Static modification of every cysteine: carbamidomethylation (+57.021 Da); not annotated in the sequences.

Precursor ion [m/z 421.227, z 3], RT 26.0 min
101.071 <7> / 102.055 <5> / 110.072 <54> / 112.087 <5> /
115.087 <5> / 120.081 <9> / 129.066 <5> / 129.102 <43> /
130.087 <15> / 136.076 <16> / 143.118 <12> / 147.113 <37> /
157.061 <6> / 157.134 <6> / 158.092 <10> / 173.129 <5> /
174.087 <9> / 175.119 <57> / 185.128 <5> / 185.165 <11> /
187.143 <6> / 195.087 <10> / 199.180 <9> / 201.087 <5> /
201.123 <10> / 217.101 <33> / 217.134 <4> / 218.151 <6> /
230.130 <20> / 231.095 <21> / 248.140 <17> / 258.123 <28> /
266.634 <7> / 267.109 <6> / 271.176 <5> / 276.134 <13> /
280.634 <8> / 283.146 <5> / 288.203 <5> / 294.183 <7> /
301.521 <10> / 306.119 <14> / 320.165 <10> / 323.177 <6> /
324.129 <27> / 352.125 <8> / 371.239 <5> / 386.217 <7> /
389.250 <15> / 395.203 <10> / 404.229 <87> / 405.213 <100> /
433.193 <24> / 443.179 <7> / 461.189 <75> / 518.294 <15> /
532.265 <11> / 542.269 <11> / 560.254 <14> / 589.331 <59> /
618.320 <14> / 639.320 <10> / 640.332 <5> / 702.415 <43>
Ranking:
  HGEHVLAETLR | near certain
Mods: none
Calculated mass: 1260.6575 Da
Matched intensity: 43%
Bond coverage: 9 of 10
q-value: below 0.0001
Neutral mass: 1260.659 Da
Residues whose order the peaks leave open: H1-G2
Labelled peaks: {"175.119": "y1", "288.203": "y2", "389.250": "y3", "518.294": "y4", "589.331": "y5", "702.415": "y6", "195.087": "b2", "324.129": "b3", "461.189": "b4", "231.095": "b4^2", "560.254": "b5", "280.634": "b5^2", "158.092": "y1-17", "271.176": "y2-17", "371.239": "y3-18", "306.119": "b3-18", "443.179": "b4-18", "433.193": "a4", "532.265": "a5", "102.055": "imm. E", "110.072": "imm. H", "112.087": "imm. R-17"}

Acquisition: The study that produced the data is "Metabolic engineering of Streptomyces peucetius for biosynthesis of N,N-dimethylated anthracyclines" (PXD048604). In terms of species, the sample is from Streptomyces peucetius subsp. caesius. Enzymatic digestion was performed using trypsin. Instrument: Q Exactive HF (fragmentation by HCD).